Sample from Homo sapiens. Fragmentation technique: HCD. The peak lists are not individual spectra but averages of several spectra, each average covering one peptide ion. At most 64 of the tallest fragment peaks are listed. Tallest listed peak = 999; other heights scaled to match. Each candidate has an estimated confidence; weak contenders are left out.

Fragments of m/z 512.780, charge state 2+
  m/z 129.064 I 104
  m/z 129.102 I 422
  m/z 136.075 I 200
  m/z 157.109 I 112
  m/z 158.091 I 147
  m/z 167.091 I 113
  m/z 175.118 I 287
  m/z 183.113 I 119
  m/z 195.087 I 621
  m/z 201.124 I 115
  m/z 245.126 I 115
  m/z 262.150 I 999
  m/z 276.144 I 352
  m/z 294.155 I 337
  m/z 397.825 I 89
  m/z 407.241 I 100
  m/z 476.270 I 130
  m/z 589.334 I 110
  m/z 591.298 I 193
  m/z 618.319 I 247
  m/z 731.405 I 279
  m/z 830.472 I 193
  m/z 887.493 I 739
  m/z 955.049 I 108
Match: HGVIVAADSR - 70%; else HGVIAAVDSR - 20%
Matched peaks for the leading candidate:
ion	m/z
y1	175.118
y2	262.150
y6	618.319
y7	731.405
y8	830.472
y9	887.493
b2	195.087
b3	294.155
b4	407.241
y1-H2O	157.109
y1-NH3	158.091
y2-NH3	245.126
b3-H2O	276.144
a2	167.091